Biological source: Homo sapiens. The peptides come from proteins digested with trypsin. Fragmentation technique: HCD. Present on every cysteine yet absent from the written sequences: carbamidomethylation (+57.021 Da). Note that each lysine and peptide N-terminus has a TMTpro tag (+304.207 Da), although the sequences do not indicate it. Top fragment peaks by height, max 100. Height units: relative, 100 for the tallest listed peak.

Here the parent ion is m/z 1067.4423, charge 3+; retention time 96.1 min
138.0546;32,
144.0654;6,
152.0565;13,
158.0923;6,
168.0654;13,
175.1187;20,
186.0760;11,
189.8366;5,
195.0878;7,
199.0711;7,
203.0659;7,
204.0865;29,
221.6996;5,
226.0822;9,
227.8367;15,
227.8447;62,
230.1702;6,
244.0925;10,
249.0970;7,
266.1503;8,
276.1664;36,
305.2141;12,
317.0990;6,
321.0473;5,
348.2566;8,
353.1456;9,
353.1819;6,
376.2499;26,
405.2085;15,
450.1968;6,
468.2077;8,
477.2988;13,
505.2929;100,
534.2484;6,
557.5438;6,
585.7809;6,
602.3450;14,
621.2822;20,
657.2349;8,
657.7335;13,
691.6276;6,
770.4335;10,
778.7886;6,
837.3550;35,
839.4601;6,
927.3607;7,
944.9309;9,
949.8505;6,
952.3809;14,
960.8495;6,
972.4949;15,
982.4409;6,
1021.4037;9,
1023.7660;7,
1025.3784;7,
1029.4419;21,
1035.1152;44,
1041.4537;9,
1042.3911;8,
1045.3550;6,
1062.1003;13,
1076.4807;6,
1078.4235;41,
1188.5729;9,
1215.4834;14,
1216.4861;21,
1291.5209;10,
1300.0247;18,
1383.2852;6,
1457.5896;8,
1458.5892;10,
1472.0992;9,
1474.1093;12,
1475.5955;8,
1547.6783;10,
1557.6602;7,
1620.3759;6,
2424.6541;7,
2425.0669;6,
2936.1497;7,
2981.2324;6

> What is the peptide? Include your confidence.
AEPPASDSENEDVNQHGS(+79.97)DSESEETR
Conf.: 0.99
Not ruled out: none

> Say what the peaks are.
158.09 = y1-NH3, 175.12 = y1, 195.09 = internal HG, 203.07 = internal SD, 226.08 = internal EN-H2O, 244.09 = internal EN, 266.15 = internal PPA, 276.17 = y2, 305.21 = tag ion, 348.26 = a1, 353.18 = internal PPAS, 376.25 = b1, 405.21 = y3, 468.21 = internal PPASD, 477.30 = a2, 505.29 = b2, 534.25 = y4, 602.35 = b3, 621.28 = y5, 657.23 = y11++, 770.43 = b5, 837.36 = y7, 839.46 = b6-H2O, 949.85 = y16++, 952.38 = y8, 972.49 = b7, 1021.40 = y9-H3PO4, 1078.42 = y10-H3PO4, 1188.57 = b9, 1215.48 = y11-H3PO4, 1216.49 = y11-H3PO4 13C, 1457.59 = y13-H3PO4, 1458.59 = y13-H3PO4 13C

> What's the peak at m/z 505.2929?
m/z: 505.2929 | Ion: b2 | Description: the first 2 residues (AE), charge 1+

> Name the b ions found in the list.
b1, b2, b3, b5, b7 and b9.

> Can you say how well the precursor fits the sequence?
The calculated m/z is 1067.4414, so the error is +0.9 ppm.

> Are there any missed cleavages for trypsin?
No, none.